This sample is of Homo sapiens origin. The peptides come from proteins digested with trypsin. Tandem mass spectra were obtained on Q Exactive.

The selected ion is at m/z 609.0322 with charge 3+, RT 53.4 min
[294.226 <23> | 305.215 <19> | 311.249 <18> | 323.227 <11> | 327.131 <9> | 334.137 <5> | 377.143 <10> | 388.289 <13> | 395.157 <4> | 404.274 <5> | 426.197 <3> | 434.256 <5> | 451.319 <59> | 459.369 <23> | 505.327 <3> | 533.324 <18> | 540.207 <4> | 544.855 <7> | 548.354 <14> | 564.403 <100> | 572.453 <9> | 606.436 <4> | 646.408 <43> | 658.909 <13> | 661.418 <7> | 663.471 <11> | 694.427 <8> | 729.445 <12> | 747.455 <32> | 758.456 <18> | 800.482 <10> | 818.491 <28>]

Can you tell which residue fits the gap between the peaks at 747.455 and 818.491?
The step is 71.036; alanine (A) has residue mass 71.037 and matches it.

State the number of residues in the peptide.
Number of residues: 11.

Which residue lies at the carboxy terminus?
Lysine, K.

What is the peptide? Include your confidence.
[TMTpro]-EVITAQDTVIK[TMTpro], probability 90%

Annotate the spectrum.
305.22 is cleaved tag, 434.26 is b1, 451.32 is y1, 505.33 is a2, 533.32 is b2, 564.40 is y2, 646.41 is b3, 663.47 is y3, 729.45 is b4-H2O, 747.46 is b4, 800.48 is b5-H2O, 818.49 is b5

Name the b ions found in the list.
b1, b2, b3, b4 and b5.

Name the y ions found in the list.
y1, y2 and y3.

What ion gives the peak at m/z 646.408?
The annotation at m/z 646.408 is b3, which stands for the first 3 residues (EVI), charge 1+.

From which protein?
Structural maintenance of chromosomes protein 2 (SMC2, O95347), residues 880 to 890.